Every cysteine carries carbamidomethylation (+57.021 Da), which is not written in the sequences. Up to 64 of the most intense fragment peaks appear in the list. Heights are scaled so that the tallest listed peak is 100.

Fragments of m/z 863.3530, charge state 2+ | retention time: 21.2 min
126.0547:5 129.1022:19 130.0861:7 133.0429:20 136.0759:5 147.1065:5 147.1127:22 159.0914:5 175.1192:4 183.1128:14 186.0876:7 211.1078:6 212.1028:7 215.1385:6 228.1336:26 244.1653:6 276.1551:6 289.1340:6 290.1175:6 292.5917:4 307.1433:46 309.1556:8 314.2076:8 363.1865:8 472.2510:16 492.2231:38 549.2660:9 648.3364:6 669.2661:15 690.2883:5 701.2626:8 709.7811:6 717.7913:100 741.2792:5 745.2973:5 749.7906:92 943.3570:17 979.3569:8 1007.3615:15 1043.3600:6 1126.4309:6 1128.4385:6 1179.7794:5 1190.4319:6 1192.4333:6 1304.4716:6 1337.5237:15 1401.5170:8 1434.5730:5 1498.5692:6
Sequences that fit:
1. LNPPNFCEM(ox)DGQCK, probability 99%
Modified residues: oxidation on M9
Chemical formula: C70H108N20O25S3
Calculated mass: 1724.6957 Da
Matched intensity: 76%
Backbone bonds with an ion: 8 of 13
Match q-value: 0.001
Source protein: Antileukoproteinase (SLPI, P03973)
Protein's organism: Homo sapiens
Neutral mass: 1724.691 Da
Peptide ends: one end was not made by the enzyme
Order taken from the database: L1-N2, C7-D10, G11-Q12
Fragment matches: 129.1022 is y1-H2O, 130.0861 is y1-NH3, 133.0429 is imm C(cam), 147.1127 is y1, 186.0876 is int GQ, 211.1078 is b2-NH3, 212.1028 is int NP, 228.1336 is b2, 289.1340 is y2-H2O, 290.1175 is y2-NH3, 307.1433 is y2, 309.1556 is int NPP, 492.2231 is y4, 669.2661 is y11-CH4SO^2, 690.2883 is y6-CH4SO, 701.2626 is y11^2, 717.7913 is y12-CH4SO^2, 741.2792 is y12-NH3^2, 745.2973 is int PPNFCE, 749.7906 is y12^2, 979.3569 is y8-CH4SO, 1043.3600 is y8, 1126.4309 is y9-CH4SO, 1190.4319 is y9, 1304.4716 is y10, 1337.5237 is y11-CH4SO, 1401.5170 is y11, 1434.5730 is y12-CH4SO, 1498.5692 is y12

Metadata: Organism of origin: Homo sapiens. The sample: material: sputum. The peptides result from digestion with trypsin. Which instrument? Q Exactive HF.